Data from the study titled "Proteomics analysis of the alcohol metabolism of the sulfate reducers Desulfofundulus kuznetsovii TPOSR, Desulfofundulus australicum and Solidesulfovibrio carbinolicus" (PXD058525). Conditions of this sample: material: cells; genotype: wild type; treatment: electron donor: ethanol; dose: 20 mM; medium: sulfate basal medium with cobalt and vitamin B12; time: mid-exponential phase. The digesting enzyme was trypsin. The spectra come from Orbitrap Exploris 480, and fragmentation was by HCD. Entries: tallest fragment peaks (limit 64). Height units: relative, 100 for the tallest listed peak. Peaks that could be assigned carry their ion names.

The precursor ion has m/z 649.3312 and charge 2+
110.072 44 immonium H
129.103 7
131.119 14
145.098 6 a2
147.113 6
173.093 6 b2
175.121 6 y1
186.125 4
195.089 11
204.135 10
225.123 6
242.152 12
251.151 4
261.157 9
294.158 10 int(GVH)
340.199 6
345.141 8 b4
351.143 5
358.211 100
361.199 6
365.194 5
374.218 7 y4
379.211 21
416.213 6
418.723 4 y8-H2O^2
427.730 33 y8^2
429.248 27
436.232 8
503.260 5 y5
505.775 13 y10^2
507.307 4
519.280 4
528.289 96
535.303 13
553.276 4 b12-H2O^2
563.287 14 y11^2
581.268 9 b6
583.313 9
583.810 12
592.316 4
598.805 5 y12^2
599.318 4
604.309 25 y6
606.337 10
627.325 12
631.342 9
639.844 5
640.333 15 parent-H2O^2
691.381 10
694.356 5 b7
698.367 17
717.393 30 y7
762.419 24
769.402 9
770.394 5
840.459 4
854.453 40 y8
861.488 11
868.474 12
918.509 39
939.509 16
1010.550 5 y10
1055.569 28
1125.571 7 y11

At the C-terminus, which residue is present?
The residue is arginine (R).

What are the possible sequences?
TADGVHLTEAGAR
Probability: 0.99
Next best: nothing close
Likely interfering peptide: LQHGVAYVAPGGK, charge 2, m/z 648.86; its peaks: y1 147.113, y2 204.135, b2 242.152, y3 261.157, y4 358.211, b3 379.211, y5 429.248, b4 436.232, b5 535.303, b6 606.337, y7 691.381, y8 762.419, b7 769.402, y9 861.488, b8 868.474, y10 918.509, b9 939.509, y11 1055.569